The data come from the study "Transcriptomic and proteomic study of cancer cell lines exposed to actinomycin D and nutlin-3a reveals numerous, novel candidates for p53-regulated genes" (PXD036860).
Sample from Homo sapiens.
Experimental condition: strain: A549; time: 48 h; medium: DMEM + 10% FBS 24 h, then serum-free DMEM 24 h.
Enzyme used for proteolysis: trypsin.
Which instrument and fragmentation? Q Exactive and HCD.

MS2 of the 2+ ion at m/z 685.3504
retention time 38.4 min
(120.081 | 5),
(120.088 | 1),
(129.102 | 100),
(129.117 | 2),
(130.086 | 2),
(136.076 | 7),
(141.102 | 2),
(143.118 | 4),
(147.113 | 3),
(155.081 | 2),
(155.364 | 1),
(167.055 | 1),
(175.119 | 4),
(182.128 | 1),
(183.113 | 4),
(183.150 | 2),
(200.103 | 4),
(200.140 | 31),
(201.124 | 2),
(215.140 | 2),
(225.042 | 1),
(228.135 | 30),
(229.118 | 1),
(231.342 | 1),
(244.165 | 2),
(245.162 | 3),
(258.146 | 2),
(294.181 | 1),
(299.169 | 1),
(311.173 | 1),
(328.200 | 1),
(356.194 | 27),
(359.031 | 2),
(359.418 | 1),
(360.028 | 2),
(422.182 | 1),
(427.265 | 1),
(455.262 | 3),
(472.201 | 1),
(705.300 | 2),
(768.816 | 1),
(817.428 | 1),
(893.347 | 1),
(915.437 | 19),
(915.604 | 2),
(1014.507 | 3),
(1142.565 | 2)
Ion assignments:
129.102 a1
200.140 a2
228.135 b2
356.194 b3
915.437 y8
175.119 y1
200.103 int AQ
455.262 b4
1014.507 y9
705.300 y6
155.081 int GP
1142.565 y10
328.200 a3
422.182 y3
427.265 a4
Best candidate: [Carbamidomethyl]-VAQVPLGPEC[Carbamidomethyl]SR [leaning]